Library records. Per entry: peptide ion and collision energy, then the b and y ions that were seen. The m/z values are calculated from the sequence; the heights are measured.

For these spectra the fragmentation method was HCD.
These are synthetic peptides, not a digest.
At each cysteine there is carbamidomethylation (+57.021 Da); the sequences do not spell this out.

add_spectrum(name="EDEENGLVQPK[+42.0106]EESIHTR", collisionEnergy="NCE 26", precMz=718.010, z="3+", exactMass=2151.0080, peaks=[(245.08, 3, "b2"), (374.12, 8, "b3"), (413.23, 4, "y3"), (569.80, 100, "y9++"), (633.83, 16, "y10++"), (683.36, 24, "y11++"), (739.90, 8, "y12++"), (742.38, 3, "y6"), (768.41, 30, "y13++"), (787.31, 3, "b7"), (825.43, 24, "y14++"), (871.43, 10, "y7"), (889.96, 10, "y15++"), (954.48, 5, "y16++"), (1138.59, 51, "y9"), (1266.64, 5, "y10")])

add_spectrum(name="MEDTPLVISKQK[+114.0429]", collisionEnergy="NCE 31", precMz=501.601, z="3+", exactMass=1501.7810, peaks=[(261.09, 16, "b2"), (261.16, 23, "y1"), (359.22, 13, "y5++"), (376.12, 7, "b3"), (389.21, 18, "y2"), (477.16, 31, "b4"), (513.82, 16, "y8++"), (517.31, 20, "y3"), (564.34, 3, "y9++"), (574.22, 21, "b5"), (604.34, 100, "y4"), (687.30, 38, "b6"), (717.43, 87, "y5"), (786.37, 19, "b7"), (816.49, 29, "y6"), (929.58, 4, "y7"), (1026.63, 5, "y8")])

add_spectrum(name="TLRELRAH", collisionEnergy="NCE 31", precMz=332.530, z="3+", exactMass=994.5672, peaks=[(156.08, 100, "y1"), (227.11, 9, "y2"), (248.65, 38, "y4++"), (371.24, 14, "b3"), (383.21, 14, "y3"), (385.24, 22, "b6++"), (391.23, 16, "y6++"), (447.77, 25, "y7++"), (496.30, 7, "y4"), (500.28, 12, "b4"), (613.37, 5, "b5"), (625.34, 8, "y5")])

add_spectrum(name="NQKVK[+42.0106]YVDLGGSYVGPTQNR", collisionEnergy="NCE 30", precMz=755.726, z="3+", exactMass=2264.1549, peaks=[(175.12, 3, "y1"), (243.11, 6, "b2"), (289.16, 3, "y2"), (308.16, 11, "y5++"), (336.67, 4, "y6++"), (371.20, 2, "b3"), (386.21, 3, "y7++"), (402.22, 2, "b6++"), (417.22, 3, "y3"), (470.27, 6, "b4"), (509.27, 11, "b8++"), (518.27, 3, "y4"), (565.81, 4, "b9++"), (568.28, 1, "y11++"), (594.32, 2, "b10++"), (615.32, 31, "y5"), (622.84, 2, "b11++"), (640.38, 9, "b5"), (666.35, 3, "b12++"), (672.34, 100, "y6"), (771.41, 44, "y7"), (803.44, 6, "b6"), (902.51, 7, "b7"), (934.47, 12, "y8"), (1017.54, 10, "b8"), (1021.51, 5, "y9"), (1078.53, 8, "y10"), (1130.62, 4, "b9"), (1135.55, 16, "y11"), (1187.64, 2, "b10"), (1248.63, 2, "y12"), (1331.70, 1, "b12"), (1363.66, 2, "y13")])

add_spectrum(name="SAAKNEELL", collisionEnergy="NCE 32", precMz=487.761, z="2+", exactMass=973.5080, peaks=[(132.10, 89, "y1"), (159.08, 39, "b2"), (230.11, 6, "b3"), (245.19, 34, "y2"), (301.15, 2, "b6++"), (358.21, 6, "b4"), (365.67, 8, "b7++"), (408.73, 3, "y7++"), (444.25, 4, "y8++"), (472.25, 8, "b5"), (601.29, 30, "b6"), (730.34, 100, "b7"), (745.41, 8, "y6"), (816.45, 21, "y7"), (843.42, 22, "b8")])

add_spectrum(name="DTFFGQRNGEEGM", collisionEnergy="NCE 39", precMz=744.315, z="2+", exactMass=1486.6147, peaks=[(150.06, 78, "y1"), (207.08, 37, "y2"), (217.08, 50, "b2"), (336.12, 4, "y3"), (364.15, 11, "b3"), (568.24, 3, "b5"), (792.33, 23, "y7"), (852.40, 8, "b7"), (920.39, 12, "y8"), (977.41, 100, "y9"), (1023.46, 5, "b9"), (1124.48, 69, "y10"), (1152.51, 9, "b10"), (1271.55, 12, "y11"), (1281.55, 4, "b11")])

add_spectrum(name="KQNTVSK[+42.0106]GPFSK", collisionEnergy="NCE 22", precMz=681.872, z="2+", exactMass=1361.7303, peaks=[(147.11, 26, "y1"), (234.14, 10, "y2"), (257.16, 8, "b2"), (472.25, 13, "b4"), (478.27, 22, "y4"), (535.29, 41, "y5"), (571.32, 33, "b5"), (608.82, 38, "b11++"), (617.82, 100, "y11++"), (705.39, 10, "y6"), (792.43, 75, "y7"), (828.46, 24, "b7"), (885.48, 11, "b8"), (891.49, 22, "y8"), (992.54, 12, "y9"), (1106.58, 54, "y10"), (1129.60, 26, "b10"), (1234.64, 64, "y11")])

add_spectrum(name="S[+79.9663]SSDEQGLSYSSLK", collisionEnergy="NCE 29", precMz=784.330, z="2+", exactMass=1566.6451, peaks=[(147.11, 14, "y1"), (255.04, 6, "b2"), (260.20, 6, "y2"), (347.23, 12, "y3"), (434.26, 24, "y4"), (457.10, 4, "b4"), (597.32, 19, "y5"), (684.36, 69, "y6"), (700.83, 6, "y13++"), (797.44, 19, "y7"), (854.46, 100, "y8"), (982.52, 40, "y9"), (1111.56, 27, "y10"), (1226.59, 32, "y11"), (1313.62, 6, "y12")])

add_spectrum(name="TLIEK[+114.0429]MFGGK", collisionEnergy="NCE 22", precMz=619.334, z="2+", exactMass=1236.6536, peaks=[(147.11, 5, "y1"), (204.13, 6, "y2"), (215.14, 48, "b2"), (261.16, 16, "y3"), (328.22, 17, "b3"), (408.22, 13, "y4"), (455.73, 6, "y7++"), (512.27, 100, "y8++"), (539.26, 15, "y5"), (568.81, 11, "y9++"), (699.40, 11, "b5"), (781.40, 19, "y6"), (830.44, 6, "b6"), (910.45, 58, "y7"), (977.51, 17, "b7"), (1023.53, 75, "y8"), (1034.53, 7, "b8"), (1091.56, 8, "b9")])